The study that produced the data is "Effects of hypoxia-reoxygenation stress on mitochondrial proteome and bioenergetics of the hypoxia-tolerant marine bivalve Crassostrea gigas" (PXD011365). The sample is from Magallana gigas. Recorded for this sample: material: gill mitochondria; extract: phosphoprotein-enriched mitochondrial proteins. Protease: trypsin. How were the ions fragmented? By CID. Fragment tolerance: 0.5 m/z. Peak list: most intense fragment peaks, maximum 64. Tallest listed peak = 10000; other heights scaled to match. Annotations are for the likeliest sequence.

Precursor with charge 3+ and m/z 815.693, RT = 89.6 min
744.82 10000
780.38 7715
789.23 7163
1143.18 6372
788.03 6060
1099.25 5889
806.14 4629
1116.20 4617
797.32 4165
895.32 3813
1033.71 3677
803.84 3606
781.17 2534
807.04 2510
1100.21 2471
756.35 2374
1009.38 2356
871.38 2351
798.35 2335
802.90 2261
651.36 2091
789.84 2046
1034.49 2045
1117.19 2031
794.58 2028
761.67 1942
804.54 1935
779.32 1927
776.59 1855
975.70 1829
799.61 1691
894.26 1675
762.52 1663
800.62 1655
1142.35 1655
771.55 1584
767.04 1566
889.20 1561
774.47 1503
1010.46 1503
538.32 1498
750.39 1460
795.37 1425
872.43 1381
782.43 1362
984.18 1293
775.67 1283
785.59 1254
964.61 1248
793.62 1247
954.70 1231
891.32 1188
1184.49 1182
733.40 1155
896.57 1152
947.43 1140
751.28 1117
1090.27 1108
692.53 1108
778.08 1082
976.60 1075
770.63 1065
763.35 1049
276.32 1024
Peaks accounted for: 538.32 y4, 651.36 y5, 780.38 y6, 895.32 y7, 1009.38 y8, 788.03 y13^2, 984.18 y17^2, 1099.25 y19^2, 871.38 b8, 954.70 b17^2, 872.43 b8 M+1, 1010.46 y8 M+1
Call: TM(+15.99)TEAAHIPTFGYNDEIDM(+15.99)TR (probable, 90%)
Modified residues: oxidation on M2 and oxidation on M19 | Calculated mass: 2444.0624 Da | Matched intensity: 24% | Cleavages seen: 8 of 20 | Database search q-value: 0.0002